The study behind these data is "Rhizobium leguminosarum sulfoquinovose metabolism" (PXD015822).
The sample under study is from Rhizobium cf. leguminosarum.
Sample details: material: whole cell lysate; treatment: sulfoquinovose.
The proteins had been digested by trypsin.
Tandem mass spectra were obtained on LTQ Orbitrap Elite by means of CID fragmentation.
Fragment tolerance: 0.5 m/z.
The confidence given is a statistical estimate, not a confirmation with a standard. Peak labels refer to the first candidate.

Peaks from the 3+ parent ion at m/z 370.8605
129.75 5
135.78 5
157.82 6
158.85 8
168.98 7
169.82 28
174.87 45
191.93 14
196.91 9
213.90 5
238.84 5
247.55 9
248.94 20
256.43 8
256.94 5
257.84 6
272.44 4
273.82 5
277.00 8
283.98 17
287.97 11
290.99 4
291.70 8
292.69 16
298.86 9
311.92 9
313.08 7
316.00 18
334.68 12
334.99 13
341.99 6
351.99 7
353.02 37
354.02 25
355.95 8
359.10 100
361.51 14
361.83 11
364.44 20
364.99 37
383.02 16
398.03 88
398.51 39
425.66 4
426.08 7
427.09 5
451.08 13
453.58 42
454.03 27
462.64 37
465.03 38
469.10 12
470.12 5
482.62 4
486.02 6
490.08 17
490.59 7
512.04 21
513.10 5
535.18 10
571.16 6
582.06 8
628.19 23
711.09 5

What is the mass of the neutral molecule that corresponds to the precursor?
M = (m/z − 1.00728) × 3 = 1109.560 Da.

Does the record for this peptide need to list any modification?
No, nothing to report.

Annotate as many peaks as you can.
y1 174.87 | y3^2+ 191.93 | y4^2+ 256.43 | a2 287.97 | y2 311.92 | b2 316.00 | b6^2+ 364.44 | y3 383.02 | y7^2+ 398.03 | y8^2+ 462.64 | b8^2+ 469.10 | b4 486.02 | y4 512.04 | y4 iso1 513.10

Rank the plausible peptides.
WEGLIEAHR
Est. probability: 0.99
Runners-up: none

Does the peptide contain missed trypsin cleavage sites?
None were missed.

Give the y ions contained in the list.
y1, y2, y3, y4, y7 and y8.